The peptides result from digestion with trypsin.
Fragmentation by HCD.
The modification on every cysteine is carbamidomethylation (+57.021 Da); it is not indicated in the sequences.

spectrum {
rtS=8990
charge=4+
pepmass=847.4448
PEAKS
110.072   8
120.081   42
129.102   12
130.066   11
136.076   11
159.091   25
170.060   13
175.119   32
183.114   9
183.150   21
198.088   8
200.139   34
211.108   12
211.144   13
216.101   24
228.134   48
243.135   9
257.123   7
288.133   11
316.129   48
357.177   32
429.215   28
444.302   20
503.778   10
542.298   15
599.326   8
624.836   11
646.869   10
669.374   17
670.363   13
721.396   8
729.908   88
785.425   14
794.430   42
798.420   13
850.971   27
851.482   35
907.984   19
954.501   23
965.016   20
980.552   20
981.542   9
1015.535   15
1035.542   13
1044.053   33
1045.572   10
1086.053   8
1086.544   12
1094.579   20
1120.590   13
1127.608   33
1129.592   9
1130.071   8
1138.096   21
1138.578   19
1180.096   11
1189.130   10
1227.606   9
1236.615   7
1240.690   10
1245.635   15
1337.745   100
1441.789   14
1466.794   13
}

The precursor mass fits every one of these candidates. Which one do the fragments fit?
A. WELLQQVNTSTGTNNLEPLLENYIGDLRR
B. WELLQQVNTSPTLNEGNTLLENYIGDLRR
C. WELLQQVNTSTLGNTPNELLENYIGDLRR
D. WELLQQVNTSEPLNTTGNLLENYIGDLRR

A, namely WELLQQVNTSTGTNNLEPLLENYIGDLRR. b and y ion matches: 19 for A, 12 for B, 13 for C and 13 for D.

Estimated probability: 90%
Peak labels: Y immonium at 136.08, W immonium at 159.09, y(1) at 175.12, internal PL-CO at 183.15, internal QV-CO at 200.14, internal PL at 211.14, internal QV at 228.13, internal EL at 243.14, internal QQ at 257.12, a(2) at 288.13, b(2) at 316.13, internal NLE at 357.18, b(3) at 429.22, y(3) at 444.30, y(8)^2+ at 503.78, b(4) at 542.30, y(5)-NH3 at 599.33, y(10)^2+ at 624.84, b(5) at 670.36, y(12)-NH3^2+ at 721.40, y(12)^2+ at 729.91, y(13)-H2O^2+ at 785.43, y(13)^2+ at 794.43, b(6) at 798.42, y(14)^2+ at 850.97, y(15)^2+ at 907.98, y(16)^2+ at 965.02, y(17)^2+ at 1015.54, y(18)-NH3^2+ at 1035.54, y(18)^2+ at 1044.05, y(19)-NH3^2+ at 1086.05, y(19)^2+ at 1094.58, y(20)-NH3^2+ at 1129.59, y(20)^2+ at 1138.10, y(21)-NH3^2+ at 1180.10, y(22)-H2O^2+ at 1236.62, y(22)^2+ at 1245.64, y(12)-NH3 at 1441.79